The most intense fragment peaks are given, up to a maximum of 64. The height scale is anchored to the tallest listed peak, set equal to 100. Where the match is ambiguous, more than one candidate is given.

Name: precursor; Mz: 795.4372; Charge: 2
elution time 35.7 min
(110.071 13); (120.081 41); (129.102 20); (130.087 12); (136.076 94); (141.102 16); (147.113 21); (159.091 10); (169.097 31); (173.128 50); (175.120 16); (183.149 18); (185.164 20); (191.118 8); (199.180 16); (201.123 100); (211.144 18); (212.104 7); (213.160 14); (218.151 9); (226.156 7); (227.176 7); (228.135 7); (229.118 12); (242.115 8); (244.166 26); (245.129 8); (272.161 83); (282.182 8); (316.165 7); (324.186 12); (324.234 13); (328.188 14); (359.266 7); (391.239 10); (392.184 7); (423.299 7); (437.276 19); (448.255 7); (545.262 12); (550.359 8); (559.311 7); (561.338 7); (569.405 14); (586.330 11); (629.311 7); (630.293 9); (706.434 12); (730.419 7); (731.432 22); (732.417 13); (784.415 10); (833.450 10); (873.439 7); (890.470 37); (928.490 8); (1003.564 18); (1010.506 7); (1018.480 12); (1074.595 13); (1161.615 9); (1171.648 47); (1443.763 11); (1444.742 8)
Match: SIAFPAIGTGNLGFPK - 99%
Formula: C75H116N18O20; Share of listed intensity explained: 56%; Cleavages seen: 13 of 15; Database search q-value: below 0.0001; From protein: Protein mono-ADP-ribosyltransferase PARP14 (PARP14, Q460N5); Residues: 1126-1141; Neutral mass: 1588.860 Da
Explained peaks:
  120.081 imm F
  129.102 y1-H2O
  130.087 y1-NH3
  141.102 int(PA-CO)
  147.113 y1
  169.097 int(PA)
  173.128 a2
  201.123 b2
  226.156 y2-H2O
  228.135 int(NL)
  244.166 y2
  245.129 int(FP)
  272.161 b3
  282.182 int(PAI)
  316.165 int(AFP)
  391.239 y3
  448.255 y4
  561.338 y5
  586.330 y12²⁺
  732.417 y7
  833.450 y8
  873.439 y9-NH3
  890.470 y9
  1003.564 y10
  1074.595 y11
  1171.648 y12
  1443.763 b15

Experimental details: Material from Homo sapiens was analysed. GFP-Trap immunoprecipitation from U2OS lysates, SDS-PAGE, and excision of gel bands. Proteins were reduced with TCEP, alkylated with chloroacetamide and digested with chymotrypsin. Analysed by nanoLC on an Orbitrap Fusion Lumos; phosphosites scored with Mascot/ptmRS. Experimental condition: strain: U2OS; material: cells; genotype: TMEM55B wild type-GFP expression (adenovirus); treatment: sodium arsenite; dose: 300 µM; time: 2 h; extract: GFP pull-down, gel band, chymotrypsin digest. MS2 spectra: HCD, acquired on Orbitrap Fusion Lumos.